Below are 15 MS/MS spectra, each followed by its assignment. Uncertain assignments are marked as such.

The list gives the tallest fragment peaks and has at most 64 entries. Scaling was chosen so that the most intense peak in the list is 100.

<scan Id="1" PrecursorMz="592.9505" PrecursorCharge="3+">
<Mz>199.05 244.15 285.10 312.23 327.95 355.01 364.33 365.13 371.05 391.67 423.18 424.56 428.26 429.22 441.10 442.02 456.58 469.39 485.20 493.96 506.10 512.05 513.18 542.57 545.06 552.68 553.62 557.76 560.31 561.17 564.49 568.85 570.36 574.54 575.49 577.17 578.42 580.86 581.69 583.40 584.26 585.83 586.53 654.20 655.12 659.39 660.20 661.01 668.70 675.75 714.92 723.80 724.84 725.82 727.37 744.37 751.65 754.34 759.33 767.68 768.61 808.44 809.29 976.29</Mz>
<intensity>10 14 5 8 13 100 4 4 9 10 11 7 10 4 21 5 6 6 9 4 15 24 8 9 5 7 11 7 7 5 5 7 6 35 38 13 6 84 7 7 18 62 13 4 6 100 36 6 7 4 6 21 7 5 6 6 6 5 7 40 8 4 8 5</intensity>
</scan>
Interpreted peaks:
- y2 +PK, 244.15
- y4 +PS, 428.26
- y6 +PE, 654.20
- y6(2+), 327.95
- y7(2+) +K, 391.67
- y9(2+) +GE, 485.20
- y10(2+) +D, 542.57
- y11(2+) +S, 585.83
- y12(2+) +F, 659.39
- y14(2+) +SE, 767.68
- y14(3+), 512.05
- b7, 808.44
- b3-18, 312.23
- b4-18, 441.10
- y13(2+) or b13(2+), 723.80
- b4-18 M+1, 442.02
Assignment: ELSEFSDGEKPEPSPK isolated at M+1
Est. probability: 0.99
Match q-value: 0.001

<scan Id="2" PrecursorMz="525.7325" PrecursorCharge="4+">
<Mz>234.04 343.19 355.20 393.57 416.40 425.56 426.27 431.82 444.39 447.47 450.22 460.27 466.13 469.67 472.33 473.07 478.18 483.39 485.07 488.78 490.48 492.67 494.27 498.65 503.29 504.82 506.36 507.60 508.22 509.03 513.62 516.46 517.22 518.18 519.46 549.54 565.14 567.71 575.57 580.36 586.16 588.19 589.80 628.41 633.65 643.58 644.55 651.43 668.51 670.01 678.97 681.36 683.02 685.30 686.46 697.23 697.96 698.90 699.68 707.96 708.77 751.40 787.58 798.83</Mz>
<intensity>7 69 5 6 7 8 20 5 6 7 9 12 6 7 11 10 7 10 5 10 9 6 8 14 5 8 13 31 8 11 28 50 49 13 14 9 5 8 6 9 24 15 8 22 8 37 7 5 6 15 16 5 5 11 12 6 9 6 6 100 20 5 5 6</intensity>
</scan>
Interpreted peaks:
- y4, 460.27
- y6 +AG, 588.19
- y7 +P, 685.30
- y7(2+), 343.19
- b10(2+), 586.16
- b11(2+) +D, 643.58
- b12(2+) +E, 707.96
- b12(3+), 472.33
Assignment: HEESKDEDEADEPAGEIAK isolated at M+1
Est. probability: 0.99
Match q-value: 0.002

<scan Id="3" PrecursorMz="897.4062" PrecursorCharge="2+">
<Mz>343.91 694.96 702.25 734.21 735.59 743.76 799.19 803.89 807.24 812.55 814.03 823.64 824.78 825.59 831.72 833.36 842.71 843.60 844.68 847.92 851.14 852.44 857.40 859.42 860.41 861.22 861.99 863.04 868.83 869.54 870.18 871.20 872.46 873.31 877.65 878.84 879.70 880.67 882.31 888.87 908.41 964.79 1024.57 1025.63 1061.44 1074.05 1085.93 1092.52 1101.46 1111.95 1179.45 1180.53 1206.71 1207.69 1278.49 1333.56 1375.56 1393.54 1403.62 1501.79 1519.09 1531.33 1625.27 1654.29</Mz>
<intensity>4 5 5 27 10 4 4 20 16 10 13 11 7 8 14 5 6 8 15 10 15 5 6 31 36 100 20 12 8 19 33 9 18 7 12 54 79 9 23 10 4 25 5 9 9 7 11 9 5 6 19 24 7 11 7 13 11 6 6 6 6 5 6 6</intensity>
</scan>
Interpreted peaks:
- y7, 734.21
- y10 +QTE, 1092.52
- y11 +S, 1179.45
- y12 +V, 1278.49
- y13 +D, 1393.54
- b7, 702.25
- b13, 1333.56
- y13-18, 1375.56
Assignment: AVTEDVSQTETGN[+0.9840]ANEK
Est. probability: 0.60
Not ruled out: AVTEDVSQTETGNAN[+0.9840]EK [0.35]
Same sequence; the site is what is uncertain.

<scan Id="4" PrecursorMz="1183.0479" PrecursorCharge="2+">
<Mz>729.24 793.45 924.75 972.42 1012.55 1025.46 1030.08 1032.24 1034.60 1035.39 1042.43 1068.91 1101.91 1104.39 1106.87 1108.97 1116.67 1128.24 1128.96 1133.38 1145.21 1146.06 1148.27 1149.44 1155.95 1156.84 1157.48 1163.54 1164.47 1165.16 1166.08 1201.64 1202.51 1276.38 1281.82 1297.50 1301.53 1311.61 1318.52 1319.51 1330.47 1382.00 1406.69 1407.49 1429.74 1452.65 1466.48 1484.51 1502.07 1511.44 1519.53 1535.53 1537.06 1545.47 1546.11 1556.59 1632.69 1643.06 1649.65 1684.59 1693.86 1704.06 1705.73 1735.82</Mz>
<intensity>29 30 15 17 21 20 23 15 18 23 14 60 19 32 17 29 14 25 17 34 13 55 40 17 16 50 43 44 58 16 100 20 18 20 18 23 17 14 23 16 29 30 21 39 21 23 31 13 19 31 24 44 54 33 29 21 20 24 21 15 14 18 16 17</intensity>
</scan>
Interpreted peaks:
- y7, 793.45
- y9 +QN, 1035.39
- y10 +E, 1164.47
- y13 +SGV, 1407.49
- y15 +LE, 1649.65
- y19(2+), 1025.46
- y20(2+) +S, 1068.91
- b12, 1201.64
- b13 +E, 1330.47
- y14-17, 1519.53
- y15-17, 1632.69
- b12 M+1, 1202.51
Assignment: DISTGELLESGVEQNMDN[+0.9840]GEVK
Est. probability: 0.50
Not ruled out: DISTGELLESGVEQNMDNGEVK isolated at M+1 [0.25]
A deamidated peptide is hard to tell from a heavier isotope of the unmodified one.

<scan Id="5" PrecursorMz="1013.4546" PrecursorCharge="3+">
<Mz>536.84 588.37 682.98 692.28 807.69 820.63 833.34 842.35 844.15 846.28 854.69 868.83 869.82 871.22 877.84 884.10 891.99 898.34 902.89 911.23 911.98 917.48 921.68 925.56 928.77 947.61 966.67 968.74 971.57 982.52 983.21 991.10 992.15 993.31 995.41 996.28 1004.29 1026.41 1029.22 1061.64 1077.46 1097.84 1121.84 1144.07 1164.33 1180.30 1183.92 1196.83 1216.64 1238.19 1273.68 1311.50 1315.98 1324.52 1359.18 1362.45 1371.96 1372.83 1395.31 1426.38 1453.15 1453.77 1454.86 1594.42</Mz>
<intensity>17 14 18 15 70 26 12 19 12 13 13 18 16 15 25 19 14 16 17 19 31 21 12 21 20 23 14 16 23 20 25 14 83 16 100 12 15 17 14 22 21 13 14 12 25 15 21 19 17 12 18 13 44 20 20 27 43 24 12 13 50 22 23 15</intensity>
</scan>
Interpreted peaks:
- y9, 983.21
- b14, 1324.52
- b17(2+) +DPF, 842.35
- b18(2+) +A, 877.84
- b19(2+) +S, 921.68
- b21(2+) +AA, 992.15
- b29(2+), 1371.96
- b30(2+) +Y, 1453.15
- a10, 982.52
Assignment: FPDRPATAGPAGSVDPFASAAAGGDDDDLYN isolated at M+1
Est. probability: 0.90
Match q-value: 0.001

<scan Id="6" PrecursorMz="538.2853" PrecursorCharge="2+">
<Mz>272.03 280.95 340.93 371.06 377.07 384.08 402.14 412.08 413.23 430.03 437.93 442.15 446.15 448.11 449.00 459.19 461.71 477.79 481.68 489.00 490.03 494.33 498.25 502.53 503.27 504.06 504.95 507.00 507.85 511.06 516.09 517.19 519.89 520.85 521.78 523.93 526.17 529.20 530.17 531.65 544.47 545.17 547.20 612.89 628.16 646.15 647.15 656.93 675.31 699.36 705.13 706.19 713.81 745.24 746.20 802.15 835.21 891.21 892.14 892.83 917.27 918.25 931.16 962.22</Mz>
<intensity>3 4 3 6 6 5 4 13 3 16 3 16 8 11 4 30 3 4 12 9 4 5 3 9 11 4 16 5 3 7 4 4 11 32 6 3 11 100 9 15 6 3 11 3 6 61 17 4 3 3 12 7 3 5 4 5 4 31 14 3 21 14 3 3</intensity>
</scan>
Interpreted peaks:
- y3 +TEK, 377.07
- y4 +A, 448.11
- y5 +V, 547.20
- y6 +V, 646.15
- y7 +V, 745.24
- y9 +N[+0.9840]G, 917.27
- y9(2+), 459.19
- b5, 430.03
- b8 +VVA, 699.36
- b5-18, 412.08
- b6-18, 511.06
- p-18(2+), 529.20
- b5-18 M+1, 413.23
- y4 M+1, 449.00
- y6 M+1, 647.15
- y9 M+1, 918.25
Assignment: ASN[+0.9840]GVVVATEK
Est. probability: 0.95
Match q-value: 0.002

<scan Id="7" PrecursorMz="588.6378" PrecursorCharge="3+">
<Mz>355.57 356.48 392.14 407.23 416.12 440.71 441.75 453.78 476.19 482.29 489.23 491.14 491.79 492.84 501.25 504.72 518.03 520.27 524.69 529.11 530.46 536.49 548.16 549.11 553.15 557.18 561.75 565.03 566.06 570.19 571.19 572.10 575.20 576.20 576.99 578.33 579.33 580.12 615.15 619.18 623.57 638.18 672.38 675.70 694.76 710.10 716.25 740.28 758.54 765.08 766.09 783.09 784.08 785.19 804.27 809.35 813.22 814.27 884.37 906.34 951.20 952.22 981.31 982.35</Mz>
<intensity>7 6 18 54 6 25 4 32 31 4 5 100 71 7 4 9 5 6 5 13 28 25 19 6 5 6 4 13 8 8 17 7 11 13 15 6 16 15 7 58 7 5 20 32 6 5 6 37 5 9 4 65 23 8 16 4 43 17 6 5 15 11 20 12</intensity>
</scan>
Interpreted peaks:
- y4, 489.23
- y6 +QV, 716.25
- y7 +P, 813.22
- y7(2+), 407.23
- y8 +A, 884.37
- y9 +P, 981.31
- y9(2+), 491.14
- y11(2+) +PA, 575.20
- y12(2+) +P, 623.57
- y13(2+) +P, 672.38
- b5, 518.03
- b8 +PPA, 783.09
- b8(2+), 392.14
- b9(2+) +P, 440.71
- b10 +A, 951.20
- b10(2+), 476.19
- b11(2+) +P, 524.69
- b13(2+) +QV, 638.18
- b14(2+) +L, 694.76
- b16(2+) +QT, 809.35
- y5-18, 570.19
- y5-17, 571.19
- b8-18, 765.08
- y5-17 M+1, 572.10
- b8-18 M+1, 766.09
- b8 M+1, 784.08
- y7 M+1, 814.27
- b10 M+1, 952.22
- y9 M+1, 982.35
Assignment: ADM[+15.9949]SPPPAPAPQVLQTK
Est. probability: 0.99
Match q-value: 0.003

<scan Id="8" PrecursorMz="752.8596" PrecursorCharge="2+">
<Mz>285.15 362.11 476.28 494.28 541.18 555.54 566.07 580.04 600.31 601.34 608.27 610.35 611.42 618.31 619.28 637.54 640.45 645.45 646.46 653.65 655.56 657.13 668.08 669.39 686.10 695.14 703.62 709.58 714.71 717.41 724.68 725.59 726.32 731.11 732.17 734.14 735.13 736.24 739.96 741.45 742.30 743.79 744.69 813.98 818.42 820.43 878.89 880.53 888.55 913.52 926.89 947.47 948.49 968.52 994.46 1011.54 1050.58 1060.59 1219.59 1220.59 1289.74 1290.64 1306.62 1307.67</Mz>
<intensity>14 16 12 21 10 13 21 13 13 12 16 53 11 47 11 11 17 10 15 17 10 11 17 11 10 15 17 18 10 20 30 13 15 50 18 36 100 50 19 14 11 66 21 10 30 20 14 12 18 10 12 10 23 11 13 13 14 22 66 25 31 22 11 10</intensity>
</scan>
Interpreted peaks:
- y4, 476.28
- y6 +AA, 618.31
- y8 +SI, 818.42
- y9 +E, 947.47
- y10 +L, 1060.59
- y12 +N[+0.9840]N, 1289.74
- y12(2+), 645.45
- y13(2+) +Q, 709.58
- y6-18, 600.31
- b5-17, 541.18
- b10-18, 1011.54
- p-18(2+), 743.79
- y6 M+1, 619.28
- y12 M+1, 1290.64
Assignment: SQN[+0.9840]NLESIAADVDK
Est. probability: 0.55
Not ruled out: SQNN[+0.9840]LESIAADVDK [0.45]
Same sequence; the site is what is uncertain.

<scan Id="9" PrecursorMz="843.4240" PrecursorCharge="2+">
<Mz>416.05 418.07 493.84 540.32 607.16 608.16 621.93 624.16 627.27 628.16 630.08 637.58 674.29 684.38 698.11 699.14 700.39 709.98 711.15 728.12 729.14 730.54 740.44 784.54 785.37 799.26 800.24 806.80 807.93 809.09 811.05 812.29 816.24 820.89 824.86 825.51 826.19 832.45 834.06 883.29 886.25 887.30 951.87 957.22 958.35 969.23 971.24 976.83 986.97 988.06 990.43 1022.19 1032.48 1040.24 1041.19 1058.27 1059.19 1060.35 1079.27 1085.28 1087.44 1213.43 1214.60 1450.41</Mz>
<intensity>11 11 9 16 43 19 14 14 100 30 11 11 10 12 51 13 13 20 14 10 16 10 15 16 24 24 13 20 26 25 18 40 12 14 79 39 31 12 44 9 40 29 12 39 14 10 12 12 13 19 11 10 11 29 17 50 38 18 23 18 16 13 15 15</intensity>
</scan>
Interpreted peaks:
- y5, 627.27
- y6 +A, 698.11
- y7 +S, 785.37
- y8 +T, 886.25
- y9 +A, 957.22
- y10 +Q, 1085.28
- y11 +Q[+0.9840], 1214.60
- y15(2+), 807.93
- b7, 729.14
- b10 +ATS, 988.06
- b9-18, 883.29
- b10-17, 971.24
- p-18(2+), 834.06
- y5 M+1, 628.16
- y6 M+1, 699.14
- y8 M+1, 887.30
- y9 M+1, 958.35
Assignment: AEEAAQ[+0.9840]QATSAPLIER
Est. probability: 0.65
Not ruled out: AEEAAQQATSAPLIER isolated at M+1 [0.25]; AEEAAQQ[+0.9840]ATSAPLIER [0.05]

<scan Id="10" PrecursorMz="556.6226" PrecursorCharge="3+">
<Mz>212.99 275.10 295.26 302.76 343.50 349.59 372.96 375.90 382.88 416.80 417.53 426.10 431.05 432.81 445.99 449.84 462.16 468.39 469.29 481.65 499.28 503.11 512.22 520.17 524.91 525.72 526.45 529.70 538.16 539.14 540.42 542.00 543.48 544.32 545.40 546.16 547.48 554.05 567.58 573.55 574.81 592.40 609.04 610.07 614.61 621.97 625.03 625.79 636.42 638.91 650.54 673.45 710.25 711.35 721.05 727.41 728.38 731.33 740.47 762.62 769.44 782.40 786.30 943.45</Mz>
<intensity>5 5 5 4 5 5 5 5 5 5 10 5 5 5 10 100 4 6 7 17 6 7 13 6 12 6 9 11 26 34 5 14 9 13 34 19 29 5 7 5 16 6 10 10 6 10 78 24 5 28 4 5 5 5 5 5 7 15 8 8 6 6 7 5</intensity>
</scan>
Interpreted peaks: none
Assignment: unknown

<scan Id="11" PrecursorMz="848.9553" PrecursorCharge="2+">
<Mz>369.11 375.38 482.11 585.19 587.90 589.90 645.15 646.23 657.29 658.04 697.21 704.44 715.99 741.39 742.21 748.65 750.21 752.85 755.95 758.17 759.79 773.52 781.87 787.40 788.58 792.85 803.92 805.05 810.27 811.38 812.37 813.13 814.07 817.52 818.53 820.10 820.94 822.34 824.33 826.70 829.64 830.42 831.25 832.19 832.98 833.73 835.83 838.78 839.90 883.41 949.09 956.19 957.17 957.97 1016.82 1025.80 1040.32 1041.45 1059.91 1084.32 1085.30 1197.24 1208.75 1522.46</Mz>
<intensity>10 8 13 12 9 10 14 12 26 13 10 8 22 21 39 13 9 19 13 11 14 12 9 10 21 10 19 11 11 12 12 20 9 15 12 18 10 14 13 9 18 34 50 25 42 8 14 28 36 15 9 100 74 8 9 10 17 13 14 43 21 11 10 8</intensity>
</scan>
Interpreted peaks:
- y5, 657.29
- y8 +PSD, 956.19
- y9 +K, 1084.32
- b7, 741.39
- b10 +PSD, 1040.32
- b14, 1522.46
- b5-18, 482.11
- a6, 585.19
- p-18(2+), 839.90
- y8 M+1, 957.17
- b10 M+1, 1041.45
- y9 M+1, 1085.30
Assignment: ISVEALKPSDTFPHR
Est. probability: 0.98
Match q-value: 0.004

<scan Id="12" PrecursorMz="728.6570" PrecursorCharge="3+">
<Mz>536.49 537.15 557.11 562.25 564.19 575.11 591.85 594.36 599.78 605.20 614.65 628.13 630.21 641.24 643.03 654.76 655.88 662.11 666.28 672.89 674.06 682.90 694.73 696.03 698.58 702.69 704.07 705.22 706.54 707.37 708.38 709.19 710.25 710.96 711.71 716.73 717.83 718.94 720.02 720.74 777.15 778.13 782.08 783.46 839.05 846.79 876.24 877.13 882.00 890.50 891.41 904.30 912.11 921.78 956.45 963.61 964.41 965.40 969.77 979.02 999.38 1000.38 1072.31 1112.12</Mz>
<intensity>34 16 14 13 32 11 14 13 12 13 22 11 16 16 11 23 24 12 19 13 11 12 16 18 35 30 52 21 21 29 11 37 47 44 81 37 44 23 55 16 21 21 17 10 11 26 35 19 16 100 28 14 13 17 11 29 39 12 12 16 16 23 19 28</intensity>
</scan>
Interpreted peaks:
- y5, 575.11
- y8 +VDS, 876.24
- y11(2+) +DPV, 594.36
- y15(2+), 846.79
- y16(2+) +S, 890.50
- y17(2+) +F, 964.41
- y18(2+) +A, 999.38
- b11(2+), 605.20
- b12(2+) +V, 654.76
- b13(2+) +V, 704.07
- y8 M+1, 877.13
Assignment: ADAFSEEPQDPVVDSPTETK, carrying a sodium ion in place of a proton (+21.982 Da) at an undetermined site
Est. probability: 0.90

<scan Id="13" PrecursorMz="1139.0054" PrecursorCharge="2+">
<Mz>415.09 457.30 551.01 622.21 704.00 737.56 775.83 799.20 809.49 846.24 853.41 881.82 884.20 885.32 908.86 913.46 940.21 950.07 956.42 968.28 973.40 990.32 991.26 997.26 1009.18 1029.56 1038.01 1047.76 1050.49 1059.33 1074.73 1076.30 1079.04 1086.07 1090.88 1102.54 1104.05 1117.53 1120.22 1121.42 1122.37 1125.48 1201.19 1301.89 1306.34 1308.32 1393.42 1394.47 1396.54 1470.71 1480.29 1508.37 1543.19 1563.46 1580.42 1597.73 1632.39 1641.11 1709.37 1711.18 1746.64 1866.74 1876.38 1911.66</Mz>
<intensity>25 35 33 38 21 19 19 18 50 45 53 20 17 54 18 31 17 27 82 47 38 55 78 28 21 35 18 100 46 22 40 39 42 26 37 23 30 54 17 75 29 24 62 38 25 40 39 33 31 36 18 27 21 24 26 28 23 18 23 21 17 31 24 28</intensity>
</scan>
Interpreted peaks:
- y11, 1076.30
- y13 +DD, 1306.34
- y14 +S, 1393.42
- b9, 884.20
- b11 +SD, 1086.07
- b12 +D, 1201.19
- b18, 1709.37
- b20 +DS, 1911.66
- b6-18, 551.01
- y14 M+1, 1394.47
Assignment: LDGAPDESVSDDPAPTAADSSIF
Est. probability: 0.85
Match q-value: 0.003

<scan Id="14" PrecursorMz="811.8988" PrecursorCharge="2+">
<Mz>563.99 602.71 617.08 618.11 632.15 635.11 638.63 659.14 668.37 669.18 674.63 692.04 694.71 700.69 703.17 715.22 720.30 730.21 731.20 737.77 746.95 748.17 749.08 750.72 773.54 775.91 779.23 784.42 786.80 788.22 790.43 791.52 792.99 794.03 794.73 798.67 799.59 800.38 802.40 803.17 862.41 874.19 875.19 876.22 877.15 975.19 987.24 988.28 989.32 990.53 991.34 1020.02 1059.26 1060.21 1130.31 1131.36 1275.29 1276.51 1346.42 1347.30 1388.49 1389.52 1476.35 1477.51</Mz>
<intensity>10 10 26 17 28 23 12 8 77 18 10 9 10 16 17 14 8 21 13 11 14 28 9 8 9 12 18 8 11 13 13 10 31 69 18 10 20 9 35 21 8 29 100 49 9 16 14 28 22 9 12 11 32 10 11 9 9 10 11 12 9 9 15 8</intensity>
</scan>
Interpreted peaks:
- y6, 632.15
- y7 +A, 703.17
- y9 +GD, 875.19
- y10 +L, 988.28
- y11 +A, 1059.26
- y12 +A, 1130.31
- y14 +SE, 1346.42
- b5, 563.99
- b6 +A, 635.11
- b7 +L, 748.17
- b10 +GDA, 991.34
- b6-18, 617.08
- b7-18, 730.21
- p-18(2+), 802.40
- b7 M+1, 749.08
- y9 M+1, 876.22
- y10 M+1, 989.32
- y11 M+1, 1060.21
- y12 M+1, 1131.36
Assignment: YLSEAALGDAN[+0.9840]ADAIK
Est. probability: 0.90
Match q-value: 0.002

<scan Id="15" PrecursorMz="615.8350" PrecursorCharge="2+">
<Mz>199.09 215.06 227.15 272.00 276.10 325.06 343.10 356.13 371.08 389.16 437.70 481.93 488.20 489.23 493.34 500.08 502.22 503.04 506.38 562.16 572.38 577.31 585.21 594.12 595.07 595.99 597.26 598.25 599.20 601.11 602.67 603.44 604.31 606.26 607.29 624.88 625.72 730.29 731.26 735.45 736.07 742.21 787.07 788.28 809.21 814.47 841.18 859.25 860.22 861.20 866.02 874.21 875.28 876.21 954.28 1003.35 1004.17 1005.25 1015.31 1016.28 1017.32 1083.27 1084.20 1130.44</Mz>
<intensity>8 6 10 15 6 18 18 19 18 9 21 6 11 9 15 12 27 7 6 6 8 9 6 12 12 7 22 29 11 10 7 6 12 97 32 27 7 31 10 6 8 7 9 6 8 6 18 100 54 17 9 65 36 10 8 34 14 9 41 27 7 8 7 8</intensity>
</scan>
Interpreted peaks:
- y2 +EK, 276.10
- y3 +L, 389.16
- y4 +V, 488.20
- y6 +LE, 730.29
- y7 +E, 859.25
- y9 +GV, 1015.31
- y10 +D, 1130.44
- b2 +VD, 215.06
- b3 +G, 272.00
- b4 +V, 371.08
- b5 +E, 500.08
- b7 +LE, 742.21
- b8 +V, 841.18
- b9 +L, 954.28
- b10 +E, 1083.27
- b5-18, 481.93
- b6-18, 595.07
- a4, 343.10
- a6, 585.21
- p-18(2+), 606.26
- y6 M+1, 731.26
- y7 M+1, 860.22
- y9 M+1, 1016.28
- b10 M+1, 1084.20
Assignment: VDGVELEVLEK isolated at M+1
Est. probability: 0.99
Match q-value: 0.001

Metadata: Organism: Ceratopteris richardii. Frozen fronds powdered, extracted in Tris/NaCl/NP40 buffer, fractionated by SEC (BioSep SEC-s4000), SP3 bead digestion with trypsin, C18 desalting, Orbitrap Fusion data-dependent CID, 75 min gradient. For digestion, trypsin was used. Run on Orbitrap Fusion. MS2 resolution: low (0.5 m/z tolerance).